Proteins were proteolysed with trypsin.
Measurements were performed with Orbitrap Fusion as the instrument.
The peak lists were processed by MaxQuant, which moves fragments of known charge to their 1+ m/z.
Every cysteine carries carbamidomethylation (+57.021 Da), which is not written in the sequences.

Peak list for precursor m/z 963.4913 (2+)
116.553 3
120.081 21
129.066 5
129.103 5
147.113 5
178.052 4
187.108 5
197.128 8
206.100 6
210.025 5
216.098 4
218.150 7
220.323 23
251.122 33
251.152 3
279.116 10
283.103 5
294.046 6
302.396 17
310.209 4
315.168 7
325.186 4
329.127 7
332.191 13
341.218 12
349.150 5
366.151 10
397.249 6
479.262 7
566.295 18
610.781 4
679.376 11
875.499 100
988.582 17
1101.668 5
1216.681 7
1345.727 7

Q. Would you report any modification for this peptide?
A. Nope.

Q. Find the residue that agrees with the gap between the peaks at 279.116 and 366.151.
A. The difference is 87.035, which corresponds to serine (S), residue mass 87.032.

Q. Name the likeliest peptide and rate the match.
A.
- MFSNTEDLLPVISFNAK (prob. 99%)

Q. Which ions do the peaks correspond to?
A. immonium F (120.081); y1-H2O (129.103); y1 (147.113); int. PV (197.128); int. NT (216.098); y2 (218.150); a2 (251.122); b2 (279.116); y3-NH3 (315.168); y3 (332.191); int. FSN (349.150); b3 (366.151); y4 (479.262); y5 (566.295); y6 (679.376); y8 (875.499); y9 (988.582); y10 (1101.668); y12 (1345.727)

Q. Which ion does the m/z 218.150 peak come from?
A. At m/z 218.150: y2, corresponding to the last 2 residues (AK), charge 1+.

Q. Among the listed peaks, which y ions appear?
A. y1, y2, y3, y4, y5, y6, y8, y9, y10 and y12.

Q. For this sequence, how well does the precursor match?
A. Error in ppm: +3.9 (calculated m/z 963.4875).

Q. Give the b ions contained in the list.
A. b2 and b3.